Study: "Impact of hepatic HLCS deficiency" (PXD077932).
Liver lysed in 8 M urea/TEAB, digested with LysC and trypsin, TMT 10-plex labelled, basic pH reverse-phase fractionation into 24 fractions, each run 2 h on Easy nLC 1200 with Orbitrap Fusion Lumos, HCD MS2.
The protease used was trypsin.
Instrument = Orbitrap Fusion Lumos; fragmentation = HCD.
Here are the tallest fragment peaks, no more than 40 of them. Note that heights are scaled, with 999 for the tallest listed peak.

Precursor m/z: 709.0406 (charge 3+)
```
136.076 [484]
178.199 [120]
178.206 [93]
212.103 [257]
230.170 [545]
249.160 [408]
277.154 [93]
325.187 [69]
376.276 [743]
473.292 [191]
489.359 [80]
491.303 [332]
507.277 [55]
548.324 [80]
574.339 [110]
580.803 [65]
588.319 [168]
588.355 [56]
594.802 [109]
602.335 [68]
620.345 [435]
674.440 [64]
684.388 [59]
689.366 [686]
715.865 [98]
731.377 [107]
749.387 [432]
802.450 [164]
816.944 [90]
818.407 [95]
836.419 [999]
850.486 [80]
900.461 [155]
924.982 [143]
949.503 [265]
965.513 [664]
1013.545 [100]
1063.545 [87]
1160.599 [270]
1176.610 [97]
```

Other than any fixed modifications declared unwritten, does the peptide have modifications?
Yes - a TMT 6/10/11-plex tag on K5 and a TMT 6/10/11-plex tag on K14.

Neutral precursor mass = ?
Neutral mass: 2124.100 Da; formula: (m/z − 1.00728) × 3.

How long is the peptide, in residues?
The peptide has 14 residues.

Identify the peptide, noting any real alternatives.
1. YLTDK[+229.1629]DPNLSEEDK[+229.1629] [0.99]

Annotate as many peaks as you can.
imm Y 136.076; internal PN 212.103; intact tag 230.170; a2 249.160; b2 277.154; internal PNL 325.187; y1 376.276; y2-H2O 473.292; y2 491.303; internal TDK[+229.1629] 574.339; y8^2+ 580.803; internal DK[+229.1629]D 588.319; y3-H2O 602.335; y3 620.345; internal K[+229.1629]DPN 684.388; internal TDK[+229.1629]D 689.366; y4-H2O 731.377; y4 749.387; y10^2+ 816.944; y5-H2O 818.407; y5 836.419; b5 850.486; y12^2+ 924.982; y6 949.503; b6 965.513; y7 1063.545; y8 1160.599; b8 1176.610

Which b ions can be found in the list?
b2, b5, b6 and b8.